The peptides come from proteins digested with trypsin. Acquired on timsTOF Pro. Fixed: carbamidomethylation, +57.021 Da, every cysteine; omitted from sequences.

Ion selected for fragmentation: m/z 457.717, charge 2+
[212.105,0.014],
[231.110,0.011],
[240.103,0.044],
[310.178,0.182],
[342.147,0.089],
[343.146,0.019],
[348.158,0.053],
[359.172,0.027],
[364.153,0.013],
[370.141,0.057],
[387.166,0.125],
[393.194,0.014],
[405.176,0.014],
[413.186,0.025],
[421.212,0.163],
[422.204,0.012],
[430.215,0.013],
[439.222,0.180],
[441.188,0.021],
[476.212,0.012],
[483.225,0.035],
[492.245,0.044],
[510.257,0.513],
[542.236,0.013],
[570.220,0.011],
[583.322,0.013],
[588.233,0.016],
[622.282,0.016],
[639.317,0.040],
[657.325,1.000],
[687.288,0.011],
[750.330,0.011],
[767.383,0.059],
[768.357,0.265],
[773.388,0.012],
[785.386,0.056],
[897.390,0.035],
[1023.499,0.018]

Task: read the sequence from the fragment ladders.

Converting the precursor at m/z 457.717 (2+) to neutral mass gives 913.419 Da.

For the y series, read from the C-terminus and start from water plus a proton (19.018):
y2 310.178: +291.160 = possibly K + Y
y3 439.222: +129.044 = E
y4 510.257: +71.035 = A
y5 657.325: +147.068 = F
y6 785.386: +128.061 = Q
Delta (MH+ - last y): 129.04 = E

We read the b series from the N-terminus, starting from a proton (1.007):
b 405.176: +404.169 = a stretch that the mass alone does not identify
b 476.212: +71.036 = A
Interval from the last b ion to the full peptide (MH+ less H2O): 420.20 = a stretch that the mass alone does not identify

Putting the steps together: EQFAE(291.160 Da). This is not a full sequence.

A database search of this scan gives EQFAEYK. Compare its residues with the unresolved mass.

- YK: calculated 291.158, observed 291.160
Whole peptide: calculated 913.418 Da, measured 913.419.

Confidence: 99%
Fragment assignments: {"657.325": "y5", "510.257": "y4", "768.357": "y6-NH3", "310.178": "y2", "439.222": "y3", "421.212": "y3-H2O", "387.166": "b3-H2O", "767.383": "y6-H2O", "785.386": "y6", "348.158": "int(FAE)", "492.245": "y4-H2O", "639.317": "y5-H2O", "588.233": "b5-NH3", "405.176": "b3", "393.194": "y6++", "364.153": "int(AEY)", "476.212": "b4"}